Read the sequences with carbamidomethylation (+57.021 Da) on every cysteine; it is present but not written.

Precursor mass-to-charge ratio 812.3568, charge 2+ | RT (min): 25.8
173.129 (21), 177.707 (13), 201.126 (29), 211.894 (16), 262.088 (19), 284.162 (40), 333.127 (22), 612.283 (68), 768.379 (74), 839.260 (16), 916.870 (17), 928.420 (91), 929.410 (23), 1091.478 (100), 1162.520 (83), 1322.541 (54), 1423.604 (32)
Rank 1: VTTCAYCGVGCTFK, probability 0.90
Mods: only the fixed ones
Elemental formula: C68H106N18O22S3
Precursor error: +6.1 ppm
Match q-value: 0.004
Observed mass: 1622.699 Da
Cleavage: one end was not made by the enzyme
Peak labels:
y(5)+ 612.283
y(7)+ 768.379
y(8)+ 928.420
y(9)+ 1091.478
y(10)+ 1162.520
y(11)+ 1322.541
y(12)+ 1423.604
b(2)+ 201.126
b(3)-H2O+ 284.162
a(2)+ 173.129
int(TC) 262.088
int(TCA) 333.127

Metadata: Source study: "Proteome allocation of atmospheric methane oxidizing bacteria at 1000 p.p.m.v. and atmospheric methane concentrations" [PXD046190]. Species listed for the study: Methylocystis rosea SV97 and Methylocapsa palsarum. The study asks how atmospheric methane-oxidizing bacteria adjust their proteome to grow on air. Filter cultures of three strains (Methylocapsa gorgona MG08, Methylocystis rosea SV97, Methylocapsa palsarum NE2) were grown on air (~1.9 p.p.m.v. CH4) for seven months or on ~1000 p.p.m.v. CH4 in air for two weeks. Their proteomes were compared by label-free LC-MS/MS. Experimental condition: strain: MG08; material: cells from filter culture. Protein cleavage by trypsin. Precursors were fragmented using HCD; instrument: Orbitrap Exploris 480.